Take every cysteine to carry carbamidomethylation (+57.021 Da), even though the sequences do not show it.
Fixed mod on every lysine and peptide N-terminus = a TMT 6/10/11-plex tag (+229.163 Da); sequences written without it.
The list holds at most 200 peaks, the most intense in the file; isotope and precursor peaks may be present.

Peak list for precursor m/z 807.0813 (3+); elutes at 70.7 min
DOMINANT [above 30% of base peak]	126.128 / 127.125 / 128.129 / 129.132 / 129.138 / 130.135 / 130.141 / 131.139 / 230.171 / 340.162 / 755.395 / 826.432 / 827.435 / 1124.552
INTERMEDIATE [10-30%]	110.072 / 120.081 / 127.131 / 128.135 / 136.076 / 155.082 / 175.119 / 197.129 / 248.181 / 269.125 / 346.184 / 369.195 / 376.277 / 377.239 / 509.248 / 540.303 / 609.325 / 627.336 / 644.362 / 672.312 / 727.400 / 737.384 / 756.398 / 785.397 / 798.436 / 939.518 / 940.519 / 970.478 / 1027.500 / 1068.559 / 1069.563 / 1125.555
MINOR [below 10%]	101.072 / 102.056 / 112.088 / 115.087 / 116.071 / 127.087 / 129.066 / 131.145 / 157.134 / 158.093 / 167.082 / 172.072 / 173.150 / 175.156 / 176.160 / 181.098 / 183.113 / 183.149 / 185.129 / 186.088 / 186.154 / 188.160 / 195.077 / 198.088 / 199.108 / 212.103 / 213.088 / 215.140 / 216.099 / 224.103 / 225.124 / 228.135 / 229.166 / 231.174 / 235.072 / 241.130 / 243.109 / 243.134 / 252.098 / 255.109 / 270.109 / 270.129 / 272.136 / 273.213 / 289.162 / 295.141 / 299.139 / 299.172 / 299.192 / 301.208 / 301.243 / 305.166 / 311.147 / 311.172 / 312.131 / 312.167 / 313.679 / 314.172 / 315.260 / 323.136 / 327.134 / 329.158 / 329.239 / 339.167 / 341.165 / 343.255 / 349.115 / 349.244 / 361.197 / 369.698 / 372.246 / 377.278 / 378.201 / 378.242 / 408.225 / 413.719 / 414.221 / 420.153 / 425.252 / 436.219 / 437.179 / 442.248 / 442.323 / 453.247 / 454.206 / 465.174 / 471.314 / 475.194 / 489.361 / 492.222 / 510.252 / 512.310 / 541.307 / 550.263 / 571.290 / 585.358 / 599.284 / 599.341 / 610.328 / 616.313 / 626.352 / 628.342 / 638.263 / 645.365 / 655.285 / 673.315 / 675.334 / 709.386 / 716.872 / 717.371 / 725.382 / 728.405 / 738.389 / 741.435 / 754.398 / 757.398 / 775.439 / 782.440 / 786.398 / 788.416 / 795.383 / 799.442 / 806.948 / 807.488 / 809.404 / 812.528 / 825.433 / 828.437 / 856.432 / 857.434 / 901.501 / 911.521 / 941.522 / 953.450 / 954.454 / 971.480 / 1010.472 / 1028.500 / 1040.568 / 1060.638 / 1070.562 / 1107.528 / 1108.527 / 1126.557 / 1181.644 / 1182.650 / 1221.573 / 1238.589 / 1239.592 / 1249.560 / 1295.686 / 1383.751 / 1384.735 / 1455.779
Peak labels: imm Q (101.072), imm E (102.056), imm R-NH3 (112.088), imm F (120.081), reporter ion (126.128), internal PG-CO (127.087), reporter ion (127.125), reporter ion (127.131), reporter ion (128.129), reporter ion (128.135), reporter ion (129.132), reporter ion (129.138), reporter ion (130.135), reporter ion (130.141), reporter ion (131.139), reporter ion (131.145), imm Y (136.076), internal PG (155.082), internal AI-CO (157.134), y1-NH3 (158.093), internal GN (172.072), y1 (175.119), internal AI (185.129), internal NA (186.088), internal SQ-H2O (198.088), internal NP (212.103), internal IE-CO (215.140), internal SQ (216.099), internal IE-H2O (225.124), internal LN (228.135), intact tag (230.171), intact tag iso1 (231.174), internal GNA (243.109), internal IE (243.134), internal NPG (269.125), internal NPG iso1 (270.129), y2-NH3 (272.136), y2 (289.162), internal YY-CO (299.139), internal NAI (299.172), internal AIE (314.172), internal YY (327.134), y3-NH3 (329.158), internal PGNA (340.162), internal PGNA iso1 (341.165), y3 (346.184), a1 (349.244), b1 (377.239), b1 iso1 (378.242), internal PGNAI (453.247), y4-NH3 (492.222), y4 (509.248), y4 iso1 (510.252), a2 (512.310), b2 (540.303), b2 iso1 (541.307), a3 (599.341), b3-H2O (609.325), b3-H2O iso1 (610.328), internal PGNAIY (616.313), b3 (627.336), b3 iso1 (628.342), y5-NH3 (655.285), y5 (672.312), y5 iso1 (673.315), a4 (727.400), a4 iso1 (728.405), b4-H2O (737.384), b4-H2O iso1 (738.389), b4 (755.395), b4 iso1 (756.398), b4 iso2 (757.398), y6 (785.397), y6 iso1 (786.398), a5 (798.436), a5 iso1 (799.442), b5-NH3 (809.404), b5 (826.432), b5 iso1 (827.435), b5 iso2 (828.437), y7 (856.432), y7 iso1 (857.434), a6 (911.521), b6 (939.518), b6 iso1 (940.519), b6 iso2 (941.522), y8-NH3 (953.450), y8-NH3 iso1 (954.454), y8 (970.478), y8 iso1 (971.480), y9-NH3 (1010.472), y9 (1027.500), y9 iso1 (1028.500), a7 (1040.568), b7 (1068.559), b7 iso1 (1069.563), b7 iso2 (1070.562), y10-NH3 (1107.528), y10-NH3 iso1 (1108.527), y10 (1124.552), y10 iso1 (1125.555), y10 iso2 (1126.557), b8 (1181.644), b8 iso1 (1182.650), y11-NH3 (1221.573), y11 (1238.589), y11 iso1 (1239.592), b9 (1295.686)
Peptide matches:
* FYSQAIELNPGNAIYYGNR | 99%
Modified residues: only the fixed ones
Formula: C108[13C]4H164N27[15N]O32
Calculated monoisotopic mass: 2418.2171 Da
Explained intensity: 81%
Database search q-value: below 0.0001
Organism: Mus musculus
Order not shown by the fragments: none

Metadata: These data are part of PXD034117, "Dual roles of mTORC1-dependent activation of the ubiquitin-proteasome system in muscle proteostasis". Source species: Mus musculus. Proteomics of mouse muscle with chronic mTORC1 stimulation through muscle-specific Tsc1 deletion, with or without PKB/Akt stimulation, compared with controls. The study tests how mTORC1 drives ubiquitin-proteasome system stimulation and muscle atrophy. Sample details: material: skeletal muscle. The digestion used trypsin. Instrument of acquisition: Q Exactive HF.